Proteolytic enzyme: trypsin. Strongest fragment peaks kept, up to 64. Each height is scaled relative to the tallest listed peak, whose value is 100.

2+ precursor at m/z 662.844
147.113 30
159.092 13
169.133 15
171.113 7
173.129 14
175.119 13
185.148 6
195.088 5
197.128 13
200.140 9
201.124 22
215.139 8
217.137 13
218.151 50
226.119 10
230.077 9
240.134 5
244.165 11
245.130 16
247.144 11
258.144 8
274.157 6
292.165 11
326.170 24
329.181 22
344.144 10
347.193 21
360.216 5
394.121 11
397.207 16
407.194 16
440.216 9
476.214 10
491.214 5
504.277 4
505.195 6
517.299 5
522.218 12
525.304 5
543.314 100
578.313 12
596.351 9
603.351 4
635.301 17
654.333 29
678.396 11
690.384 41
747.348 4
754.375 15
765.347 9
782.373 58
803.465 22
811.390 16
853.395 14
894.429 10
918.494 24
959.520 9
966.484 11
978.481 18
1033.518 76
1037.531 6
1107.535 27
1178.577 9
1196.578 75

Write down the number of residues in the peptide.
A total of 11 residues.

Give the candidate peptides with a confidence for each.
KYDDLFPVEAK
ID confidence: 99%

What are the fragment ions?
m/z 147.113: y1
m/z 218.151: y2
m/z 347.193: y3
m/z 543.314: y5
m/z 690.384: y6
m/z 803.465: y7
m/z 918.494: y8
m/z 1033.518: y9
m/z 1196.578: y10
m/z 292.165: b2
m/z 407.194: b3
m/z 522.218: b4
m/z 635.301: b5
m/z 782.373: b6
m/z 440.216: b7^2
m/z 978.481: b8
m/z 1107.535: b9
m/z 1178.577: b10
m/z 200.140: y2-18
m/z 201.124: y2-17
m/z 329.181: y3-18
m/z 525.304: y5-18
m/z 274.157: b2-18
m/z 505.195: b4-17
m/z 765.347: b6-17
m/z 754.375: a6
m/z 654.333: precursor-17^2
m/z 169.133: int PV-28
m/z 197.128: int PV
m/z 245.130: int FP
m/z 326.170: int PVE
m/z 344.144: int DDL
m/z 397.207: int PVEA
m/z 491.214: int DDLF

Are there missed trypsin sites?
1 in total, after K1.

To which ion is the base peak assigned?
The m/z 543.314 peak is y5, meaning the last 5 residues (PVEAK), charge 1+.

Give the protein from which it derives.
(thale cress) hypothetical protein (AT9943_LOCUS7684, A0A7G2E904), residues 77 to 87; the same sequence is also encoded elsewhere (other genes: 1).

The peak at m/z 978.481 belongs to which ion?
m/z 978.481: b8, the first 8 residues (KYDDLFPV), charge 1+.